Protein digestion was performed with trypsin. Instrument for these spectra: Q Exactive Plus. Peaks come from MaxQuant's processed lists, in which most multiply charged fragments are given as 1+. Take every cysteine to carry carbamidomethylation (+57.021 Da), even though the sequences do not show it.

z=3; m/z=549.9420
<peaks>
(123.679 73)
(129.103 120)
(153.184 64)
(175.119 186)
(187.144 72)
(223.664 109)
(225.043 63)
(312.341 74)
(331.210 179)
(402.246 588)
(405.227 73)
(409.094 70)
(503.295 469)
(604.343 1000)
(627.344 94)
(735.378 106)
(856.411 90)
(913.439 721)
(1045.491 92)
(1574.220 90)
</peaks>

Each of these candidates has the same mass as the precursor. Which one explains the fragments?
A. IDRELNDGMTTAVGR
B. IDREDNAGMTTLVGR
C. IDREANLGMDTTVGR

Answer A: IDRELNDGMTTAVGR. Matched b and y ion counts: 9 for A, 2 for B and 2 for C.

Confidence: 99%
Explained peaks: y6 = 604.343, b8 = 913.439, y4 = 402.246, y5 = 503.295, y1 = 175.119, y3 = 331.210, y7 = 735.378, b5 = 627.344, b7 = 856.411